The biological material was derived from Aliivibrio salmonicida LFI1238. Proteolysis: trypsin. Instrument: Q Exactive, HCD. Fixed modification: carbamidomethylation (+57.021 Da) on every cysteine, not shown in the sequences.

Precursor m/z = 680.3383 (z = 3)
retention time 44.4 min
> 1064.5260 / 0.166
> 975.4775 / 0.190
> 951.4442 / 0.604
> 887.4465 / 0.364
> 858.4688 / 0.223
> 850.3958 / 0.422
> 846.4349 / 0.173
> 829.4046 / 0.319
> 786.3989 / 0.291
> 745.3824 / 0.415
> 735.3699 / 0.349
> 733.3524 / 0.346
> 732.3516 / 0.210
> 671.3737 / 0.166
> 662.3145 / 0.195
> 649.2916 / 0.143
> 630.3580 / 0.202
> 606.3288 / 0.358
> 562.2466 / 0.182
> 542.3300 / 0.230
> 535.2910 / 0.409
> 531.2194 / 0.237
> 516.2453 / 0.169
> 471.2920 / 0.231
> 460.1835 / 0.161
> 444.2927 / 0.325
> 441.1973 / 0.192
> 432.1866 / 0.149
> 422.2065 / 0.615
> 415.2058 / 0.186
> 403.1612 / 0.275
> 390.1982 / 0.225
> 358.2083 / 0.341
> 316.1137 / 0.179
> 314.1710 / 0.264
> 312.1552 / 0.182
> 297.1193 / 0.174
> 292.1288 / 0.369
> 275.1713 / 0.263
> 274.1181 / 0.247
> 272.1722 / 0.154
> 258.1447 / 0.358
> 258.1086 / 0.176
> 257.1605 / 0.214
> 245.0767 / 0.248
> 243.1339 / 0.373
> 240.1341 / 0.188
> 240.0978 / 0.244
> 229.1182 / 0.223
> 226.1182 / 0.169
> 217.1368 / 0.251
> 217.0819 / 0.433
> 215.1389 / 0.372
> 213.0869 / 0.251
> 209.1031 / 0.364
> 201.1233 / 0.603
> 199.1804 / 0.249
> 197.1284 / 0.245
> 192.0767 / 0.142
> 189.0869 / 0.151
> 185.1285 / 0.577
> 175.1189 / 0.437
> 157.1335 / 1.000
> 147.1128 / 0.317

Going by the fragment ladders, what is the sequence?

Precursor neutral mass is 2037.993 Da (m/z 680.3383, charge state 3+).

y series read C-terminus first; origin at water plus a proton (19.018):
y1 147.1128: +128.0950 = K
y2 275.1713: +128.0585 = Q
y3 422.2065: +147.0352 = M(+15.99)
y4 535.2910: +113.0845 = L/I
y5 606.3288: +71.0378 = A
y6 735.3699: +129.0411 = E
y7 850.3958: +115.0259 = D
y8 951.4442: +101.0484 = T
y9 1064.5260: +113.0818 = L/I
Beyond the last y ion, up to the whole peptide (MH+): 974.47 = a stretch that the mass alone does not identify

We read the b series from the N-terminus, starting from a proton (1.007):
b2 185.1285: +184.1212 = a gap, perhaps A + L/I
b3 314.1710: +129.0425 = E
b ion 662.3145: +348.1435 = a stretch that the mass alone does not identify
b ion 733.3524: +71.0379 = A
b ion 846.4349: +113.0825 = L/I
b ion 975.4775: +129.0426 = E

Together the steps give [gap 184.1212]E[gap 348.1435]ALELTDEALM[Oxidation]QK, with each open stretch written as its mass. Leu and Ile weigh the same, so both are written L.

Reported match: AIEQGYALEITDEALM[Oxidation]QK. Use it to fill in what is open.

- AI: calculated 184.121, observed 184.1212
- QGY: calculated 348.143, observed 348.1435
The peptide's calculated mass is 2037.993 Da.

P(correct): 0.99
Fragment ions:
mz,ion
147.1128,y1
157.1335,a2
185.1285,b2
257.1605,y2-H2O
258.1447,y2-NH3
275.1713,y2
292.1288,internal GYA
314.1710,b3
316.1137,internal DEA
358.2083,y3-CH4SO
422.2065,y3
471.2920,y4-CH4SO
535.2910,y4
542.3300,y5-CH4SO
606.3288,y5
662.3145,b6
671.3737,y6-CH4SO
733.3524,b7
735.3699,y6
786.3989,y7-CH4SO
829.4046,b8-NH3
846.4349,b8
850.3958,y7
887.4465,y8-CH4SO
951.4442,y8
975.4775,b9
1064.5260,y9